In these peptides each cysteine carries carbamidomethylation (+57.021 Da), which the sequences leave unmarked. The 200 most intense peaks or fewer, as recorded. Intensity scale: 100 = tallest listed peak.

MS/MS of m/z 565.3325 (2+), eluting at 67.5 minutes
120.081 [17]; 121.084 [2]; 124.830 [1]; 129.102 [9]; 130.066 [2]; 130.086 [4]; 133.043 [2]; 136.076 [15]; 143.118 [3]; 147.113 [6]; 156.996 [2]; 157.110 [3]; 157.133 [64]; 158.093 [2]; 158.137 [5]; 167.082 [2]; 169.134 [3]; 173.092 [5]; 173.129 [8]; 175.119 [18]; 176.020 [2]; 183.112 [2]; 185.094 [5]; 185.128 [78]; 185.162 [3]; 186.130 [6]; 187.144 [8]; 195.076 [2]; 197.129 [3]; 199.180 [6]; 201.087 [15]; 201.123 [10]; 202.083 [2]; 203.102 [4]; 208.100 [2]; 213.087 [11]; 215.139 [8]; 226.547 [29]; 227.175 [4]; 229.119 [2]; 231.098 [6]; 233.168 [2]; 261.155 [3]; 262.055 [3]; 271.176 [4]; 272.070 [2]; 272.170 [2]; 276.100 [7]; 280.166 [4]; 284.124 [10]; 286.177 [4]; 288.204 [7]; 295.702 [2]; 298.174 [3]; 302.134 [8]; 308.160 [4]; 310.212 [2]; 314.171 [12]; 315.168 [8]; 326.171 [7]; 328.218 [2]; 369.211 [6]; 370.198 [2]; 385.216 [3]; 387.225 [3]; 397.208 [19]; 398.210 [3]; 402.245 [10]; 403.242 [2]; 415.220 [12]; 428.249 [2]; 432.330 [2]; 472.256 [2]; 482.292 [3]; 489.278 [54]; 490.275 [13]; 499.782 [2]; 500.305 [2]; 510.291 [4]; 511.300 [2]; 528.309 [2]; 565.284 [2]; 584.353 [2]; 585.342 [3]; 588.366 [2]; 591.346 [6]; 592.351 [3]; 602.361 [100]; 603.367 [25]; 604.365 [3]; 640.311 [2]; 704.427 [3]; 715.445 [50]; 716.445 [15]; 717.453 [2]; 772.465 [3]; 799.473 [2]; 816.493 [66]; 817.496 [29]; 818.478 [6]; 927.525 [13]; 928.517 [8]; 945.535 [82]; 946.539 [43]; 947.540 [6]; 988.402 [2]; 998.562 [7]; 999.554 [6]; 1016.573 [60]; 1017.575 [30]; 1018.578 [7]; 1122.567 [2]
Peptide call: IAETILSNLR [confident]
Chemical formula: C49H88N14O16
Monoisotopic mass: 1128.6503 Da
Error: +0.2 ppm
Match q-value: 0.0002
Protein: Transketolase (CBS1_07350, A0AAE5XBJ7)
Location: 612-621
Precursor neutral mass: 1128.650 Da
Residues whose order the peaks leave open: none
Peaks accounted for:
- 157.11: y1-H2O
- 157.13: a2
- 158.09: y1-NH3
- 158.14: a2 iso1
- 173.09: internal AE-CO
- 173.13: internal LS-CO
- 175.12: y1
- 183.11: internal LS-H2O
- 185.13: b2
- 186.13: b2 iso1
- 187.14: internal TI-CO
- 197.13: internal TI-H2O
- 199.18: internal IL-CO
- 201.09: internal AE
- 201.12: internal LS
- 202.08: internal SN
- 203.10: internal ET-CO
- 213.09: internal ET-H2O
- 215.14: internal TI
- 227.18: internal IL
- 231.10: internal ET
- 271.18: y2-NH3
- 284.12: internal AET-H2O
- 286.18: a3
- 288.20: y2
- 302.13: internal AET
- 314.17: b3
- 315.17: internal LSN
- 385.22: y3-NH3
- 387.23: a4
- 397.21: b4-H2O
- 398.21: b4-H2O iso1
- 402.25: y3
- 415.22: b4
- 428.25: internal ILSN
- 472.26: y4-NH3
- 489.28: y4
- 499.78: y9-H2O^2
- 510.29: b5-H2O
- 584.35: y5-H2O
- 602.36: y5
- 603.37: y5 iso1
- 604.37: y5 iso2
- 715.45: y6
- 716.45: y6 iso1
- 717.45: y6 iso2
- 799.47: y7-NH3
- 816.49: y7
- 817.50: y7 iso1
- 927.53: y8-H2O
- 945.54: y8
- 946.54: y8 iso1
- 947.54: y8 iso2
- 998.56: y9-H2O
- 1016.57: y9
- 1017.58: y9 iso1
- 1018.58: y9 iso2

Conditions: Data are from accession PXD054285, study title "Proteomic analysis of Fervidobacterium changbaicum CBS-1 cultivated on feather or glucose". organism=Fervidobacterium changbaicum. Experimental condition: strain: CBS-1; genome: CP026721. The digestion used trypsin. For these measurements the instrument was Orbitrap Exploris 480.